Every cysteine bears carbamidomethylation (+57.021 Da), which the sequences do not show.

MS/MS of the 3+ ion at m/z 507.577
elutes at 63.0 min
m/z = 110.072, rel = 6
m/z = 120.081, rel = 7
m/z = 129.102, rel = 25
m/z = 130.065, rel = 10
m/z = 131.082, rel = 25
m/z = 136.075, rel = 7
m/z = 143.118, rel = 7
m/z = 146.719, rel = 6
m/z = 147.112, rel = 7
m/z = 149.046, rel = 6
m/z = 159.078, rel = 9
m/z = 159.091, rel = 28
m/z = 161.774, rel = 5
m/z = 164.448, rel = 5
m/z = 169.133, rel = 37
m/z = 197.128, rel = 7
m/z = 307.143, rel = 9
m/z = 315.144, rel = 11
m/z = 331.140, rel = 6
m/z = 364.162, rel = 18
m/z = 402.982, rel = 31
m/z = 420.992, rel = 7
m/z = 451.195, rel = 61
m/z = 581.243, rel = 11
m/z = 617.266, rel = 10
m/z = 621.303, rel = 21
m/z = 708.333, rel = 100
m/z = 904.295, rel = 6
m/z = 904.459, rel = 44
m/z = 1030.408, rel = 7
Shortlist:
#1 ASSGWQPVSGISGCK (firm, 99%)
Elemental formula: C64H101N19O22S; Calculated monoisotopic mass: 1519.7089 Da; Explained intensity: 78%; Cleavages seen: 8 of 14; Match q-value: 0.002
Fragment annotation:
708.333: y7
451.195: y4
904.459: y9
169.133: int. PV-CO
159.091: Imm-W
129.102: y1-H2O
131.082: a2
621.303: y6
364.162: y3
315.144: int. WQ
617.266: b6
159.078: b2
307.143: y2
197.128: int. PV
147.112: y1
331.140: int. SGW

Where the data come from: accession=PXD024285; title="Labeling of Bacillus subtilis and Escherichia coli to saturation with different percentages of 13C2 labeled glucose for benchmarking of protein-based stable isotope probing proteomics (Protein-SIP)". The study covers Escherichia coli and Bacillus subtilis subsp. subtilis 6051-HGW. Cell pellets lysed in SDS/DTT buffer at 95 °C, FASP tryptic digestion; 400-800 ng peptides on C18 precolumn and 50 cm PepMap C18 column, 140 min gradient, Q Exactive Plus, MS1 resolution 70,000, data-dependent MS/MS. The digesting enzyme was trypsin. Fragmentation by HCD; spectra measured on Q Exactive Plus.